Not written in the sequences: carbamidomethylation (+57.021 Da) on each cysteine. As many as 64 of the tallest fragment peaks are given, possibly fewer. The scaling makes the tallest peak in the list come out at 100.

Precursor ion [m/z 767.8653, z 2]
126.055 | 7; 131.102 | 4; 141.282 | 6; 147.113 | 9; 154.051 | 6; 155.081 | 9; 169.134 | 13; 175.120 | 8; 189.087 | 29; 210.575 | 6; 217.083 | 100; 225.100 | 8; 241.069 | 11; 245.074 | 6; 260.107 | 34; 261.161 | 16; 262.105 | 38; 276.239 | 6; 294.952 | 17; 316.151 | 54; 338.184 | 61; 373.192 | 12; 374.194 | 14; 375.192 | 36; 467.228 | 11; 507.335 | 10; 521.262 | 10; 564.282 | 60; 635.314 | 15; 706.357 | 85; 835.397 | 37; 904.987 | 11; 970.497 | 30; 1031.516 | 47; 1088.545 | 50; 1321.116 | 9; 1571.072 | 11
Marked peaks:
mz,ion
175.120,y1
338.184,y2
467.228,y3
564.282,y4
635.314,y5
706.357,y6
835.397,y7
1031.516,y9
1088.545,y10
217.083,b2
316.151,b3
189.087,a2
155.081,int GP
What it could be: {"SEVMGPVEAAPEYR": 0.99}
Modifications: none; Chemical formula: C66H103N17O23S; Intensity explained: 63%; Protein match: U4/U6 small nuclear ribonucleoprotein Prp31 (PRPF31, Q8WWY3); Position in protein: 78-91; Order not fixed by the main ion series: S1-E2, P6-V7

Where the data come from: The sample was obtained from Homo sapiens. MS2 fragmentation method: HCD.